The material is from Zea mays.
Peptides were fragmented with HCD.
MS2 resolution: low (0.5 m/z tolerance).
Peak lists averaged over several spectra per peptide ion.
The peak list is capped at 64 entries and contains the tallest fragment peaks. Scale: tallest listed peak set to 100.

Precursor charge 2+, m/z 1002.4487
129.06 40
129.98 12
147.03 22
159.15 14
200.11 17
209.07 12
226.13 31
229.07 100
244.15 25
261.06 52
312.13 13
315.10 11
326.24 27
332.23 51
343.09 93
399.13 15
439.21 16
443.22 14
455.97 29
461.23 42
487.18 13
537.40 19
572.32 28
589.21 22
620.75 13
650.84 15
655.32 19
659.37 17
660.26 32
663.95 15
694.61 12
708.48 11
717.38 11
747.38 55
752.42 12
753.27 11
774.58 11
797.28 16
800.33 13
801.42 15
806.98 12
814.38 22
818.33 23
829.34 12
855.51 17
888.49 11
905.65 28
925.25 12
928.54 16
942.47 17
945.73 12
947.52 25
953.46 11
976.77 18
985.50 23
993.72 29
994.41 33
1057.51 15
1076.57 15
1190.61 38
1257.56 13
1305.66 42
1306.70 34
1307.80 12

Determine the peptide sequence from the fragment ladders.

The precursor has m/z 1002.4487 and charge 2+, which gives a neutral mass of 2002.883 Da.

Series: y; read from: C-terminus; start: water plus a proton (19.018):
y1 147.03: +128.01 = K/Q
y2 261.06: +114.03 = N
y3 332.23: +71.17 = A
y4 461.23: +129.00 = E
y5 589.21: +127.98 = K/Q
y6 660.26: +71.05 = A
y7 747.38: +87.12 = S
y8 818.33: +70.95 = A
y9 947.52: +129.19 = E
y10 1076.57: +129.05 = E
y11 1190.61: +114.04 = N
y12 1305.66: +115.05 = D
Difference between MH+ and the last y ion: 698.23 = unidentified residues

b ions in order from the N-terminus, measured from a proton (1.007):
b2 229.07: +228.06 = possibly D + L/I, or E + V, or M + P, or N + N (order not shown)
b3 343.09: +114.02 = N
b4 455.97: +112.88 = L/I
b(n) 814.38: +358.41 = unidentified residues
b(n) 928.54: +114.16 = N
b(n) 1057.51: +128.97 = E
b(n) 1257.56: +200.05 = possibly A + E, or C + P, or L/I + S, or T + V (order not shown)

b 455.97 plus y 1305.66 differs from the neutral mass plus two protons by 243.27 = possibly D + K/Q, or E + N, or G + W, or R + S (order not shown)

These steps get as far as [228.06]NL[243.27]DNEEASA(K/Q)EAN(K/Q), leaving the gaps open. L stands for leucine or isoleucine, which have the same mass.

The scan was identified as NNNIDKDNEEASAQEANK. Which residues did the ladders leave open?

Gap 228.06 -> NN (228.086)
Gap 243.27 -> DK (243.122)
The peptide's calculated mass is 2002.883 Da.

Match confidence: high
Peak identities:
y1-H2O	129.06
y1	147.03
b2	229.07
y2-NH3	244.15
y2	261.06
a3	315.10
b3-NH3	326.24
y3	332.23
b3	343.09
b4-NH3	439.21
y4-H2O	443.22
b4	455.97
y4	461.23
y5-NH3	572.32
y5	589.21
y6	660.26
b13^2 or y13-H2O^2	708.48
y13^2	717.38
y7	747.38
b7-NH3	797.28
y8-H2O	800.33
y8-NH3	801.42
b7	814.38
y8	818.33
y16^2	888.49
b8	928.54
y17^2	945.73
y9	947.52
parent-H2O^2	993.72
parent-NH3^2	994.41
b9	1057.51
y10	1076.57
y11	1190.61
b11	1257.56
y12	1305.66
y12 iso1	1306.70